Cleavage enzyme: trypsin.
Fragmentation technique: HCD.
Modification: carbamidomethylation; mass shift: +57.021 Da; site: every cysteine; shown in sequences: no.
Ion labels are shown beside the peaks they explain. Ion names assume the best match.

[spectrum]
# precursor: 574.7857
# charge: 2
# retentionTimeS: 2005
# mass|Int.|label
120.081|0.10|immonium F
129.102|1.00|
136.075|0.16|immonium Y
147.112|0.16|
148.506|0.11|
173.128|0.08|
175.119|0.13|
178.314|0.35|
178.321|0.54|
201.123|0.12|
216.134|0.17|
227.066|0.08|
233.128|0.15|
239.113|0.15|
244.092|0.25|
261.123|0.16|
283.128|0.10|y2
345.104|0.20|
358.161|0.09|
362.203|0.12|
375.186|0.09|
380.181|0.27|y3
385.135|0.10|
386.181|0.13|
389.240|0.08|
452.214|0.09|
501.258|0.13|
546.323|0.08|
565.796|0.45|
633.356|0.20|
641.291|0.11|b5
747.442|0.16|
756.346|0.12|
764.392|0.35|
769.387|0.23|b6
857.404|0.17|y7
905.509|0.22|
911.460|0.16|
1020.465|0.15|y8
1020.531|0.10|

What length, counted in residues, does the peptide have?
Peptide length = 9 residues.

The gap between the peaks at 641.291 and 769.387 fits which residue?
The observed gap, 128.096, agrees with the residue mass of lysine (K), 128.095.

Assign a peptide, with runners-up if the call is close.
KYDFSKPYT
Chance of being right: 99%
Lower-ranked matches: n/a

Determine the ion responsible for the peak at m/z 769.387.
Identity of m/z 769.387: b6 - the first 6 residues (KYDFSK), charge 1+.

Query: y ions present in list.
y2, y3, y7 and y8.